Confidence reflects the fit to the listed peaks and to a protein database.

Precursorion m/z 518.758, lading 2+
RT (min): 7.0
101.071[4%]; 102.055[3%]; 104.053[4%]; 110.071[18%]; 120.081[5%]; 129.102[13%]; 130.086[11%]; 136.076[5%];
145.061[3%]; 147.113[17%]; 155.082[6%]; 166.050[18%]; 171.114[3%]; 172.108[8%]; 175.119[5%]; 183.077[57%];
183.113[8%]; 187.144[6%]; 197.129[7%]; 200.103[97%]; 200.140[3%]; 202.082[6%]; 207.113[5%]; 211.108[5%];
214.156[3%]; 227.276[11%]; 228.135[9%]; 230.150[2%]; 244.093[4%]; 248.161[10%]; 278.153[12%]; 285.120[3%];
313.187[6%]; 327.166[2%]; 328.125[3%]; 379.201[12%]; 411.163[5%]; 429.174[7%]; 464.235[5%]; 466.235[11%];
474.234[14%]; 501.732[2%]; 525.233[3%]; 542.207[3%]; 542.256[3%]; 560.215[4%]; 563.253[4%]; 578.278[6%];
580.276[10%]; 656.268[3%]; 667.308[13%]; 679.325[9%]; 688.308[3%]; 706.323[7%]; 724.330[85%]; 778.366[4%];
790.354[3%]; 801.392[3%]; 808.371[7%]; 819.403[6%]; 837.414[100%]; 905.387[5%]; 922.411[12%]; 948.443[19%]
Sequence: AQLGSNSTMK
Assignment confidence: very high
Other contenders: -
Modified residues: none
Monoisotopic mass: 1035.5019 Da
Explained intensity: 69%
Cleavages seen: 8 of 9
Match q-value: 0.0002
Neutral mass: 1035.501 Da
Residues whose order the peaks leave open: A1-Q2
Explained peaks: y_8+ 837.41; b_2+ 200.10; y_7+ 724.33; b_2-NH3+ 183.08; y_9-NH3+ 948.44; y_1+ 147.11; y_9-H2O++ 474.23; y_1-H2O+ 129.10; y_6+ 667.31; y_2+ 278.15; y_3+ 379.20; y_1-NH3+ 130.09; y_4+ 466.24; y_5+ 580.28; a_2+ 172.11; y_7-H2O+ 706.32; y_8-H2O+ 819.40; b_3+ 313.19; SN internal 202.08; Imm-Q 101.07; y_5-NH3+ 563.25; Imm-M 104.05; GS internal 145.06; LG internal 171.11

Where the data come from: Enzymatic digestion was performed using trypsin. Fragmentation: HCD.